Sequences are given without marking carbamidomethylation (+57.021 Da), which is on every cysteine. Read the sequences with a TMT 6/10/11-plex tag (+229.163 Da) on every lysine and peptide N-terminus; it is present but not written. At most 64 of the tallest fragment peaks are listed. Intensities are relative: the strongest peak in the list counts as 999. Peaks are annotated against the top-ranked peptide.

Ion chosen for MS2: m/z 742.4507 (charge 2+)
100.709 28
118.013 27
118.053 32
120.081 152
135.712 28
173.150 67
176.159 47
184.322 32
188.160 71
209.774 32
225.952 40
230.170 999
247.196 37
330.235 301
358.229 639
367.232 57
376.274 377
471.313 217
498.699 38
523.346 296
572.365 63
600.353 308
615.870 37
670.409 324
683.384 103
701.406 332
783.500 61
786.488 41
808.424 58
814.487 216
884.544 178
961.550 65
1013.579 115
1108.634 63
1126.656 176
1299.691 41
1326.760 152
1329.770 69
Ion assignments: cleaved tag = 230.170; b1 = 358.229; y1 = 376.274; b4 = 701.406; y3 = 670.409; b3 = 600.353; a1 = 330.235; y2 = 523.346; b2 = 471.313; b5 = 814.487; y5 = 884.544; y7 = 1126.656; Imm-F = 120.081; y6 = 1013.579; b4-H2O = 683.384; b6 = 961.550; b7 = 1108.634; a3 = 572.365; y4 = 783.500; a5 = 786.488
Assignment: QIETIFFK
P(correct): 99%
Close rivals: none
Molecular formula: C66[13C]8H116N12[15N]2O17
Monoisotopic mass: 1482.8852 Da
Bond coverage: 7 of 7
Order taken from the database: none

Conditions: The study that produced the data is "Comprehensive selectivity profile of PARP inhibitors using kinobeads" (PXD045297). Sample organism: Homo sapiens. enzyme=trypsin.